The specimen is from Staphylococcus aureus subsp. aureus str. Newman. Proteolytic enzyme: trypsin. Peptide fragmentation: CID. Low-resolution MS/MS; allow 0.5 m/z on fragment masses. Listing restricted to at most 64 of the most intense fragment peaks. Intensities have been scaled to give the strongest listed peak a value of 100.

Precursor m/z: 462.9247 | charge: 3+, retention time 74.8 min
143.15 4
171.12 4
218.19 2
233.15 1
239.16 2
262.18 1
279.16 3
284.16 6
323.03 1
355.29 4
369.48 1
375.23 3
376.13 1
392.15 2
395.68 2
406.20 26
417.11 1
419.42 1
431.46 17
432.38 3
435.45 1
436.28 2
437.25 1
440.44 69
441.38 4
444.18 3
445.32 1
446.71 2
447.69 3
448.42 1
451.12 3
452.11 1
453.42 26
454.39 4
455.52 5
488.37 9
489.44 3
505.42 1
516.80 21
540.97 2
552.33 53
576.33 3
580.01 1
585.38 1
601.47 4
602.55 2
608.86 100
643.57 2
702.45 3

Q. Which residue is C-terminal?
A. K (lysine).

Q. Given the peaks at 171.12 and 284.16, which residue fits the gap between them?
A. The gap amounts to 113.04; the matching residue is leucine or isoleucine (L/I) at residue mass 113.08.

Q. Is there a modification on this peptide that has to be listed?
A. No.

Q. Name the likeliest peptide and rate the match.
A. GLLAIESVRDDAK - 99%

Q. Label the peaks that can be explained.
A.
143.15	a2
171.12	b2
218.19	y2
284.16	b3
355.29	b4
392.15	b8++
406.20	y11+++
516.80	y9++
552.33	y10++
608.86	y11++